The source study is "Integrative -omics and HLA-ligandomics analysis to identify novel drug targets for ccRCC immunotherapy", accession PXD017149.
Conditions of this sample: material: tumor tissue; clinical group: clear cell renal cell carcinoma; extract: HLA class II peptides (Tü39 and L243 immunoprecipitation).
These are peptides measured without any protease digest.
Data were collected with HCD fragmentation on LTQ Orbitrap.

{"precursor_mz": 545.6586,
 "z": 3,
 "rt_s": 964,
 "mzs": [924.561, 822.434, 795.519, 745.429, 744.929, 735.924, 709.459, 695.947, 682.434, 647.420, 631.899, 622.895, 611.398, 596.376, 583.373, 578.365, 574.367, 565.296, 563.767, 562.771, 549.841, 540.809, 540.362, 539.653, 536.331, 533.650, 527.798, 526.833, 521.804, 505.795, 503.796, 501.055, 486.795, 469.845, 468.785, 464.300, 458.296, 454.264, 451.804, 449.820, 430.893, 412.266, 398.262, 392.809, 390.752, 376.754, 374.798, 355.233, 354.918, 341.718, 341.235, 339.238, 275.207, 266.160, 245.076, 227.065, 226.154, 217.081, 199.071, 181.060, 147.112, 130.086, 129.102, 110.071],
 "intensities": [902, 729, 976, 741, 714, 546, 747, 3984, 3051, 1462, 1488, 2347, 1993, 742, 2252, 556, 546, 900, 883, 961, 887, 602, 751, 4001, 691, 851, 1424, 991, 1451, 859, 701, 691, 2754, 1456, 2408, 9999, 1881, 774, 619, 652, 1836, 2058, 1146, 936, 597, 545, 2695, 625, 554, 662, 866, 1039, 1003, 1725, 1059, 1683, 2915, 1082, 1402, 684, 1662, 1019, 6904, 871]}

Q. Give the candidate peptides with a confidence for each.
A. EDPKIKEIAAKHKK
Reliability: very strong

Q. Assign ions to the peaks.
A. 110.071 is immonium H | 129.102 is y1-H2O | 130.086 is y1-NH3 | 147.112 is y1 | 217.081 is a2 | 227.065 is b2-H2O | 245.076 is b2 | 275.207 is y2 | 339.238 is internal-PKI | 341.718 is y6(2+) | 398.262 is y7(2+) | 412.266 is y3 | 454.264 is internal-DPKI | 464.300 is y12(3+) | 526.833 is y9(2+) | 539.653 is prec-H2O(3+) | 540.362 is y4 | 565.296 is b5-H2O | 574.367 is y10-H2O(2+) | 583.373 is y10(2+) | 596.376 is internal-PKIKE | 611.398 is y5 | 647.420 is y11(2+) | 682.434 is y6 | 695.947 is y12(2+) | 709.459 is internal-PKIKEI | 735.924 is b13-H2O(2+) | 744.929 is b13(2+) | 745.429 is b13(2+) iso1 | 795.519 is y7 | 822.434 is b7-H2O | 924.561 is y8